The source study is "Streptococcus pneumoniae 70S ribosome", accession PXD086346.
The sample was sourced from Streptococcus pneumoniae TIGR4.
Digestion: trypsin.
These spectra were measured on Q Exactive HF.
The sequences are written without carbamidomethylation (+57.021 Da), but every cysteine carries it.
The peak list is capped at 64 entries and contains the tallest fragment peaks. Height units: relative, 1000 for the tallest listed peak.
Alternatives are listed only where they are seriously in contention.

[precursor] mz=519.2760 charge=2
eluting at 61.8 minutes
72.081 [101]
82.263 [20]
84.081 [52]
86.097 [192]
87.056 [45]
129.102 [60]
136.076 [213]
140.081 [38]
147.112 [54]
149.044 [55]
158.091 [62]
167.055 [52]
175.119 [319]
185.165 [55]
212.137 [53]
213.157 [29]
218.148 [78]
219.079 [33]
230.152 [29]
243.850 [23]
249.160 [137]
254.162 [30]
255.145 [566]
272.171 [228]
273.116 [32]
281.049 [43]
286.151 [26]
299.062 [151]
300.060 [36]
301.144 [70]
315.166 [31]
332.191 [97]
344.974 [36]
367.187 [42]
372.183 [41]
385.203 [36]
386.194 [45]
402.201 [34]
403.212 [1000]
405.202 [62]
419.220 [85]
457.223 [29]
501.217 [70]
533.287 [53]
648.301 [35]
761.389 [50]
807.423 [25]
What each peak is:
ion	m/z
imm(V)	72.081
imm(L/I)	86.097
imm(Y)	136.076
y1-NH3	158.091
y1	175.119
a2	249.160
y2-NH3	286.151
y4	533.287
y5	648.301
y6	761.389
Shortlist:
#1 YLLDMVQR [98%]
Mods: none | Formula: C46H76N12O13S | Precursor mass error: -0.1 ppm | Intensity explained: 26% | Bonds covered: 4 of 7 | Source protein: Cof family protein (SP_0286, A0A0H2UNE6) | Protein's organism: Streptococcus pneumoniae | Order taken from the database: Y1-L2, M5-Q7